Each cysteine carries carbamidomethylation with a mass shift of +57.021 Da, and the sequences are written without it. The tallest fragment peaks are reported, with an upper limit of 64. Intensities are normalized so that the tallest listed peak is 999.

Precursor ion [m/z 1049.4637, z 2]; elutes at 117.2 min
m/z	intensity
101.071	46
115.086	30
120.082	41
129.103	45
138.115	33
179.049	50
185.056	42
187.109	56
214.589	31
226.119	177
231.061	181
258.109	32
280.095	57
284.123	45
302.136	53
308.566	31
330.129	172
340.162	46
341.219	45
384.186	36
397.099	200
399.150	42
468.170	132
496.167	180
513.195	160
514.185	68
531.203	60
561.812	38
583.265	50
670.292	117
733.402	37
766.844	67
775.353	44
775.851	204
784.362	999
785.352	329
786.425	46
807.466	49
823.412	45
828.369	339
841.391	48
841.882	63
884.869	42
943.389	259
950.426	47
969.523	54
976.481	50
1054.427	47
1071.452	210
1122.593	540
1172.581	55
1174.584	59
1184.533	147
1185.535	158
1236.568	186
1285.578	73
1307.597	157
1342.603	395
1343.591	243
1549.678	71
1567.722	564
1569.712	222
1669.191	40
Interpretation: N(+0.98)DVSNPQGTLQDGTSRFTC (near certain)
Mods: deamidation on N1; Formula: C84H132N26O35S; Share of listed intensity explained: 60%; Protein match: Alcohol dehydrogenase 1A (ADH1A, P07327); Residues: 115-133; Protein's organism: Homo sapiens; Observed mass: 2096.913 Da
Annotated peaks:
ion	m/z
y1	179.049
y2	280.095
y4	583.265
y5	670.292
y7	828.369
y8	943.389
y9	1071.452
y10	1184.533
y11	1285.578
y12	1342.603
y14	1567.722
y14++	784.362
y15++	841.391
b2	231.061
b3	330.129
b5	531.203
y9-NH3	1054.427
y14-H2O++	775.353
y14-NH3++	775.851
b4-H2O	399.150
b5-H2O	513.195
b5-NH3	514.185
a3	302.136
int(VS)	187.109
int(PQ)	226.119
int(NPQ)	340.162
int(PQGT)	384.186
imm(Q)	101.071
imm(F)	120.082
y10 isotope	1185.535

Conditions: The sample originates from Homo sapiens. Conditions of this sample: method: Q Exactive, LC-MS/MS. The spectra were recorded with HCD fragmentation.